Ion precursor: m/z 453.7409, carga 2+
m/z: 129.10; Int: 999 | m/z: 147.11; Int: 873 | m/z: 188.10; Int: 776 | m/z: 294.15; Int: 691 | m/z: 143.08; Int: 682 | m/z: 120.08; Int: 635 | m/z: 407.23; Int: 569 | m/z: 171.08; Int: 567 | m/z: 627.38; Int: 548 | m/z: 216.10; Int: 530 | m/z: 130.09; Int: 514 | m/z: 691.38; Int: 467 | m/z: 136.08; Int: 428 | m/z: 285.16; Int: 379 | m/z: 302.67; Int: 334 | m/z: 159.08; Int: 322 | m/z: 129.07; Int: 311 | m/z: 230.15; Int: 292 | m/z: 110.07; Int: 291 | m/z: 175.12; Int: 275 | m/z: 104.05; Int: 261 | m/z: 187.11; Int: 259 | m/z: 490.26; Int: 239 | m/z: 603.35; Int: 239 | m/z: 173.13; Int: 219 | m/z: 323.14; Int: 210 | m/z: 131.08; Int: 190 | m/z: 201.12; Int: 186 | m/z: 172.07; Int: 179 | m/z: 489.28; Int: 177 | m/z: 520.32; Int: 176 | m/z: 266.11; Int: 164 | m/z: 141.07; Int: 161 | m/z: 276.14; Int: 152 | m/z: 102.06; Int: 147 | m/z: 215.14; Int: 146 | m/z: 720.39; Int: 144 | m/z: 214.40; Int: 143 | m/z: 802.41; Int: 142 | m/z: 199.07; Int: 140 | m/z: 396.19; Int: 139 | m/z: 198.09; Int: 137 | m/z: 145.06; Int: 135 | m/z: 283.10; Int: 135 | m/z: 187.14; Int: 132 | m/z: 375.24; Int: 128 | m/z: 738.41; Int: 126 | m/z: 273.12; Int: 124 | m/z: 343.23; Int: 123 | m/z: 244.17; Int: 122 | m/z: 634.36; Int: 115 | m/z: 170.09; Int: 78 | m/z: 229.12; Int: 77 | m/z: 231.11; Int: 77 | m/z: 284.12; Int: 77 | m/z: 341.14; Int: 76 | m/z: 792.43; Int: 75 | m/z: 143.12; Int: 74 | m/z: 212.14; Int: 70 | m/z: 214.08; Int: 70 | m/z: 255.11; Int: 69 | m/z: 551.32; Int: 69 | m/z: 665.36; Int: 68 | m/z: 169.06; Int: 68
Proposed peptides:
1) NTGNILM[Oxidation]K: 0.99
Modifications: oxidation on M7; Calculated mass: 905.4641 Da; Precursor mass error: +3.5 ppm; Intensity explained: 48%; Bond coverage: 7 of 7; Precursor neutral mass: 905.467 Da; Residues whose order the peaks leave open: none
Peak labels: imm(M) = 104.05 | y1-H2O = 129.10 | y1-NH3 = 130.09 | y1 = 147.11 | a2 = 188.10 | b2-H2O = 198.09 | b2-NH3 = 199.07 | b2 = 216.10 | y2-CH4SO = 230.15 | b3-H2O = 255.11 | b3 = 273.12 | y2-H2O = 276.14 | internal-GNI = 285.16 | y2 = 294.15 | y3-CH4SO = 343.23 | y3 = 407.23 | y4 = 520.32 | y6-CH4SO = 627.38 | y5 = 634.36 | y6 = 691.38 | y7 = 792.43

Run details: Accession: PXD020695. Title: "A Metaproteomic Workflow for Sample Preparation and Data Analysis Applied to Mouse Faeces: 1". Recorded for this sample: organism: mouse gut metagenome; material: faeces. The proteins underwent trypsin digestion. Fragmentation was carried out by HCD, with Q Exactive HF as the instrument.